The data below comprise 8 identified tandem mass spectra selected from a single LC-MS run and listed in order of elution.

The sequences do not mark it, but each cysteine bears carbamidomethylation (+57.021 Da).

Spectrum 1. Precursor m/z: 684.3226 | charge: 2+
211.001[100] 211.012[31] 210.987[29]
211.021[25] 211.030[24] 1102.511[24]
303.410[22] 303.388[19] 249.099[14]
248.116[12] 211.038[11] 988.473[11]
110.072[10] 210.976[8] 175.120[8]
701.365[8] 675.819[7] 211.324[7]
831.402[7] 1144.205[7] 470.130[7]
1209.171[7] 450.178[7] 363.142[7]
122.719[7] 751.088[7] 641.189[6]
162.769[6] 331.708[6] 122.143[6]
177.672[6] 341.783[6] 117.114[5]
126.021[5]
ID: QHNSAESNPVER - 90%
Identified fragments:
110.072	H immonium
175.120	y1+
248.116	b2-H2O+
249.099	b2-NH3+
363.142	b3-NH3+
450.178	b4-NH3+
675.819	precursor-NH3++
701.365	y6+
988.473	y9+
1102.511	y10+

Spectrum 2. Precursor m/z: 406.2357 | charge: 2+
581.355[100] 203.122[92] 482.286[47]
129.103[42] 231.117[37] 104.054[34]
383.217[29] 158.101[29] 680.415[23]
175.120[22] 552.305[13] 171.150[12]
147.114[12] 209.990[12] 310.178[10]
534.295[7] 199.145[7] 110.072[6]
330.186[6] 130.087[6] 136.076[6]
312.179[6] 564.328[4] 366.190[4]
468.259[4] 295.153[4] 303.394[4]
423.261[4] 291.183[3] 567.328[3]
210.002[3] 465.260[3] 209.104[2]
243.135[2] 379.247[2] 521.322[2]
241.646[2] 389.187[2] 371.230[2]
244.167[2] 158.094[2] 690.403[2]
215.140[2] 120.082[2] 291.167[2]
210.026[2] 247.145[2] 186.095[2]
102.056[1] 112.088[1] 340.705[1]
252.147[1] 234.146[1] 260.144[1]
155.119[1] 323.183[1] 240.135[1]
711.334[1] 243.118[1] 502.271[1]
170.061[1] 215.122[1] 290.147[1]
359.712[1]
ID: MVVVAHR - 99%
Identified fragments:
104.054	M immonium
110.072	H immonium
112.088	R-NH3 immonium
158.094	y1-NH3+
171.150	internal VV-CO
175.120	y1+
199.145	internal VV
203.122	a2+
209.104	internal AH
231.117	b2+
241.646	y4++
291.183	y5++
295.153	y2-NH3+
310.178	b6-H2O++
312.179	y2+
330.186	b3+
366.190	y3-NH3+
383.217	y3+
465.260	y4-NH3+
482.286	y4+
564.328	y5-NH3+
581.355	y5+

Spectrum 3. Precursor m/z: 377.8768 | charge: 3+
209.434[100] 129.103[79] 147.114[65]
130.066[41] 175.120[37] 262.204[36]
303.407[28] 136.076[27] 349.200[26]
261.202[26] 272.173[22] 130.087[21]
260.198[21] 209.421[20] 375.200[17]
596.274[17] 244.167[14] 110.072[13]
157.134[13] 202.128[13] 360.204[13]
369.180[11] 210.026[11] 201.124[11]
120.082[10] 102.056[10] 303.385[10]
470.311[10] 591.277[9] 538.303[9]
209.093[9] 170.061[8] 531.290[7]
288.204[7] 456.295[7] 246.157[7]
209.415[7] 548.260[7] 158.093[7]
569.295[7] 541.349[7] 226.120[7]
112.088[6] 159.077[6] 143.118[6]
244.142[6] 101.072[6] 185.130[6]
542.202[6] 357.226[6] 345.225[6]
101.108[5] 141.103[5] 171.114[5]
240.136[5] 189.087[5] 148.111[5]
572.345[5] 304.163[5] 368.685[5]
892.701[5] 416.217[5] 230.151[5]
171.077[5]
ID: SRILASEAER - 90%
Identified fragments:
102.056	E immonium
112.088	R-NH3 immonium
158.093	y1-NH3+
175.120	y1+
244.142	b2+
304.163	y2+
357.226	b3+
375.200	y3+
470.311	b4+
541.349	b5+
591.277	y5+

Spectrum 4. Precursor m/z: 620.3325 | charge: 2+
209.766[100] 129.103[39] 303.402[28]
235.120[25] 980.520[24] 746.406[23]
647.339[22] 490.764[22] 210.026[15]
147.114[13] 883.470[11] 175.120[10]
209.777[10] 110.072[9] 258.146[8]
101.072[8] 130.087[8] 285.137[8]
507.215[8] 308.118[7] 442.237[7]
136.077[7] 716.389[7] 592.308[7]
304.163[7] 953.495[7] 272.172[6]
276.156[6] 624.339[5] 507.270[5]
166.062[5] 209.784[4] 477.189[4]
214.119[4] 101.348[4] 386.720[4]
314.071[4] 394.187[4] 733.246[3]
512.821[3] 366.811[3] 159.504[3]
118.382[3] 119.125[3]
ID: MKPHVTIEER - 99%
Identified fragments:
110.072	H immonium
175.120	y1+
304.163	y2+
442.237	y7++
490.764	y8++
647.339	y5+
746.406	y6+
883.470	y7+
980.520	y8+

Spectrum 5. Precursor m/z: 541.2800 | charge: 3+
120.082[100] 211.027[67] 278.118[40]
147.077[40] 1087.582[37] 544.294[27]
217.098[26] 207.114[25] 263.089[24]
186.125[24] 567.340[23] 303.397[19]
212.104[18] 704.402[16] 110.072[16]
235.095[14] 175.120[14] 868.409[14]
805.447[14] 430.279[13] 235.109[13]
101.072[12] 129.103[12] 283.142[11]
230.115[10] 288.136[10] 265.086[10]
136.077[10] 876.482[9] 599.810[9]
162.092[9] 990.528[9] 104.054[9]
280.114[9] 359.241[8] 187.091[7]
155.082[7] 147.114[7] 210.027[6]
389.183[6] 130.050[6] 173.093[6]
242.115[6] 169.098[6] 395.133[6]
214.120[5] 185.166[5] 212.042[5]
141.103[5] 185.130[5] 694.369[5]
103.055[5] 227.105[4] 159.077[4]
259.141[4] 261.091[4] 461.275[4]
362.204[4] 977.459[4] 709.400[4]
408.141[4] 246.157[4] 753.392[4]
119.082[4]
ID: FSATQPNATHHALAR - 99%
Identified fragments:
101.072	Q immonium
110.072	H immonium
120.082	F immonium
155.082	internal AT-H2O
159.077	internal SA
173.093	internal AT
175.120	y1+
185.130	internal AL
207.114	a2+
212.104	internal PN
217.098	b2-H2O+
230.115	internal TQ
235.109	b2+
246.157	y2+
283.142	internal PNA
288.136	b3-H2O+
359.241	y3+
389.183	b4-H2O+
430.279	y4+
544.294	y10++
567.340	y5+
599.810	y11-NH3++
694.369	y13++
704.402	y6+
805.447	y7+
876.482	y8+
990.528	y9+
1087.582	y10+

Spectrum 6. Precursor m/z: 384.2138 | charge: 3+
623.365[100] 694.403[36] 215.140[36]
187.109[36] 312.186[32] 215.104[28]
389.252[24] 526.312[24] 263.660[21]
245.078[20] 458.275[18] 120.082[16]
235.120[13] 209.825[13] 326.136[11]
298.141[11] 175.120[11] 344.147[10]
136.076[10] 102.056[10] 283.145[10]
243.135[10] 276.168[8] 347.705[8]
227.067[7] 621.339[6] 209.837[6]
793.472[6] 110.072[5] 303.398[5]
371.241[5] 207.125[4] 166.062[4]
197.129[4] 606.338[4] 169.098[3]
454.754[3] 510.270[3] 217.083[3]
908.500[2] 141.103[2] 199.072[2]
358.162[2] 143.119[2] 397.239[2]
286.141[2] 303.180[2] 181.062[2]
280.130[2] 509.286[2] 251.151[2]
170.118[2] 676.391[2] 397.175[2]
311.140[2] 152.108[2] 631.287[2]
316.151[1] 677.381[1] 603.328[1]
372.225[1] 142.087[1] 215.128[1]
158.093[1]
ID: LEDVAPHLTR - 99%
Identified fragments:
102.056	E immonium
110.072	H immonium
141.103	internal AP-CO
158.093	y1-NH3+
169.098	internal AP
175.120	y1+
187.109	internal DV-CO
207.125	internal PH-CO
215.104	internal DV
215.140	a2+
217.083	internal ED-CO
227.067	internal ED-H2O
235.120	internal PH
243.135	b2+
245.078	internal ED
251.151	internal HL
263.660	y4++
276.168	y2+
286.141	internal DVA
303.180	y5-H2O++
312.186	y5++
326.136	internal EDV-H2O
344.147	internal EDV
347.705	y6++
358.162	b3+
371.241	y3-H2O+
372.225	y3-NH3+
389.252	y3+
397.239	y7++
454.754	y8++
509.286	y4-NH3+
510.270	y9-H2O++
526.312	y4+
606.338	y5-NH3+
623.365	y5+
676.391	y6-H2O+
677.381	y6-NH3+
694.403	y6+
793.472	y7+
908.500	y8+

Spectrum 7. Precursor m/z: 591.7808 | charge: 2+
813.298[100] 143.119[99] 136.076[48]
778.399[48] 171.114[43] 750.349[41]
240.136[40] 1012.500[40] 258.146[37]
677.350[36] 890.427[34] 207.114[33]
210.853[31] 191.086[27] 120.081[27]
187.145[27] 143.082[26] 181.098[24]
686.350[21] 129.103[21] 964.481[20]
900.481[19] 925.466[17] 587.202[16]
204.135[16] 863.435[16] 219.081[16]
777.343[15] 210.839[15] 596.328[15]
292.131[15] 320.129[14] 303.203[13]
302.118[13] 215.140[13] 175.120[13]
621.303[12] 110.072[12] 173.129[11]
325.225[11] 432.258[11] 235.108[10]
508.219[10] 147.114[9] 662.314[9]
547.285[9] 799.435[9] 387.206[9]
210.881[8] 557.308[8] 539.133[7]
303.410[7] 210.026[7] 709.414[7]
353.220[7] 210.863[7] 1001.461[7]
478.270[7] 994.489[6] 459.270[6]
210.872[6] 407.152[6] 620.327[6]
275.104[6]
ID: SMTIEIM(ox)EGR - 99%
Identified fragments:
175.120	y1+
191.086	a2+
219.081	b2+
292.131	a3+
302.118	b3-H2O+
320.129	b3+
508.219	y4+
557.308	y5-CH4SO+
621.303	y5+
686.350	y6-CH4SO+
750.349	y6+
799.435	y7-CH4SO+
863.435	y7+
900.481	y8-CH4SO+
964.481	y8+
Probably mixed in: GISFTGSTEVGK, charge 2, m/z 591.81; its peaks: y1+ 147.114, b2+ 171.114, y2+ 204.135, b3+ 258.146, y3+ 303.203, y6+ 620.327, y7+ 677.350, y8+ 778.399, y9+ 925.466, y10+ 1012.500

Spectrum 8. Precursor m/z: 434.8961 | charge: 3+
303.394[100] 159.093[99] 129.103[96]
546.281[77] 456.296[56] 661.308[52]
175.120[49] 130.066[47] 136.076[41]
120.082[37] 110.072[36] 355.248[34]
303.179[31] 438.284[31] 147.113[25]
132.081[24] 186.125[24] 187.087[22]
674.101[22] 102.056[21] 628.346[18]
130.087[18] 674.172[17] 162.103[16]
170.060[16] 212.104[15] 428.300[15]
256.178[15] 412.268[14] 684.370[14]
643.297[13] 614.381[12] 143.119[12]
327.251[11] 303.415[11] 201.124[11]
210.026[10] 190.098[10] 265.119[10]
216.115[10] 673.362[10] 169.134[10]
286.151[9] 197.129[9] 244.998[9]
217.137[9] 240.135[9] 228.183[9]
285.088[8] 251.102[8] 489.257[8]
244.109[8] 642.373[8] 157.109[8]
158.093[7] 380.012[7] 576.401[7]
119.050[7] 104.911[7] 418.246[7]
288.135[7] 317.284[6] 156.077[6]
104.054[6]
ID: RVVTWDGWQR - 99%
Identified fragments:
157.109	y1-H2O+
158.093	y1-NH3+
159.093	W immonium
175.120	y1+
228.183	a2+
256.178	b2+
286.151	y2-NH3+
303.179	y2+
327.251	a3+
355.248	b3+
428.300	a4+
438.284	b4-H2O+
456.296	b4+
489.257	y3+
546.281	y4+
614.381	a5+
642.373	b5+
643.297	y5-H2O+
661.308	y5+

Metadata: Species of origin: Drosophila melanogaster. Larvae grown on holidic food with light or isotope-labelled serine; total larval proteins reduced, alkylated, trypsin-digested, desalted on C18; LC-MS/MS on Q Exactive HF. Enzymatic digestion was performed using trypsin. The fragments were produced by HCD.